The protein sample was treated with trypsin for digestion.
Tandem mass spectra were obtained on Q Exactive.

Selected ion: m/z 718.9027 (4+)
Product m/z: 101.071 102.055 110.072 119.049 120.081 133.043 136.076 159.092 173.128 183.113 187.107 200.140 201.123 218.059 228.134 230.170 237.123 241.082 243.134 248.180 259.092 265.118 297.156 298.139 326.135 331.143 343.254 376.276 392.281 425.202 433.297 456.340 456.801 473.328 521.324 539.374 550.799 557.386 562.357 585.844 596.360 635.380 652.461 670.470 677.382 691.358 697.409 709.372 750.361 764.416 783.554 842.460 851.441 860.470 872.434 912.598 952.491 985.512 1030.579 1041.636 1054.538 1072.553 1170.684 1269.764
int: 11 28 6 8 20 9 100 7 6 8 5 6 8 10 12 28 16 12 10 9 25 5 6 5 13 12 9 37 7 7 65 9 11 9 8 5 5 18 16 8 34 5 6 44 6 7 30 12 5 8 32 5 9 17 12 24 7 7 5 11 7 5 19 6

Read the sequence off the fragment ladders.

The precursor ion (m/z 718.9027, charge 4+) has a neutral mass of 2871.582 Da.

y series, read from the C-terminus, starting from water plus a proton (19.018):
y1 376.276: +357.258 = K(+229.16)
y2 433.297: +57.021 = G
y3 596.360: +163.063 = Y
y4 697.409: +101.049 = T
y5 860.470: +163.061 = Y
y7 1030.579: +170.109 = a gap that fits A + V, or G + L/I (order open)
Difference between MH+ and the last y ion: 1842.01 = an unassigned stretch

The b series is read from the N-terminus and starts from a proton (1.007):
b1 343.254: +342.247 = L/I with the terminal +229.16
b2 456.340: +113.086 = L/I
b3 557.386: +101.046 = T
b4 670.470: +113.084 = L/I
b5 783.554: +113.084 = L/I
b6 912.598: +129.044 = E
b7 1041.636: +129.038 = E
b8 1170.684: +129.048 = E

b 1170.684 plus y 1030.579 differs from the neutral mass plus two protons by 672.33 = an unassigned stretch

Result: (tmt)-LLTLLEEE[gap 672.33][gap 170.109]YTYGK(tmt), incomplete where a mass is shown. Read L as L or I.

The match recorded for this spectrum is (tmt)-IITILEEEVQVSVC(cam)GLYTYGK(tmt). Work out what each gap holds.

672.33: VQVSVC(cam), 672.326 by calculation
170.109: GL, 170.106 by calculation
The whole peptide comes to 2871.571 Da, against 2871.582 measured.

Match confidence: high, 99%
Fragment annotation:
136.076  immonium Y
433.297  y2
670.470  b4
376.276  y1
596.360  y3
783.554  b5
697.409  y4
102.055  immonium E
230.170  cleaved tag
259.092  int EE
912.598  b6
1170.684  b8
557.386  b3
860.470  y5
237.123  int YT-CO
228.134  int VQ
331.143  int C(cam)GL
241.082  int EE-H2O
1041.636  b7
101.071  immonium Q
218.059  int C(cam)G
243.134  int LE
343.254  b1
133.043  immonium C(cam)
456.340  b2
652.461  b4-H2O
200.140  int VQ-CO
539.374  b3-H2O
842.460  y5-H2O
1030.579  y7
187.107  int VS
265.118  int YT